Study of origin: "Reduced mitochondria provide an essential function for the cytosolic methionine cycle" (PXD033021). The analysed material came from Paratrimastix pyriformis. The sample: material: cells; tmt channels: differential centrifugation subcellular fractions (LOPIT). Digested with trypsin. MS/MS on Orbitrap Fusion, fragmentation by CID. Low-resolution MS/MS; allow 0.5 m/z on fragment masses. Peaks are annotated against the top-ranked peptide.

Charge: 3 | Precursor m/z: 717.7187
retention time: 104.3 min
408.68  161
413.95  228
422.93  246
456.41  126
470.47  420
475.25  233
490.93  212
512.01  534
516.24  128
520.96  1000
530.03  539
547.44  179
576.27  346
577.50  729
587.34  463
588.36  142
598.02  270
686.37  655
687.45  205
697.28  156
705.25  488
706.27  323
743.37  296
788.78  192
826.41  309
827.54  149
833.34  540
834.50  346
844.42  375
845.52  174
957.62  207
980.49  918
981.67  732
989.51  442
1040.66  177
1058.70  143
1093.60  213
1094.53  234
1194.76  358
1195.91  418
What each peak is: 475.25 is y3 +YHR; 576.27 is y4 +T; 705.25 is y5 +E; 833.34 is y6 +Q; 980.49 is y7 +F; 490.93 is y7^2; 1093.60 is y8 +L; 547.44 is y8^2; 598.02 is y9^2 +T; 516.24 is b3 +[+229.1629]-ATN; 587.34 is b4 +A; 686.37 is b5 +V; 743.37 is b6 +G; 844.42 is b7 +T; 422.93 is b7^2; 957.62 is b8 +I; 1058.70 is b9 +T; 530.03 is b9^2; 788.78 is b13^2; 989.51 is b16^2 +TYH; 826.41 is b7-H2O; 1040.66 is b9-H2O; 520.96 is b9-H2O^2; 577.50 is b10-H2O^2; 470.47 is y11^3 or b8-H2O^2; 588.36 is b4 13C; 687.45 is b5 13C; 827.54 is b7-H2O 13C; 834.50 is y6 13C; 845.52 is b7 13C; 981.67 is y7 13C
Leading candidate: [+229.1629]-ATNAVGTITLFQETYHR
ID confidence: 99%
Modifications: a TMT 6/10/11-plex tag on the N-terminus; Calculated mass: 2150.1323 Da; Matched intensity: 82%; Backbone bonds with an ion: 13 of 16; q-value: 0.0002; Neutral mass: 2150.134 Da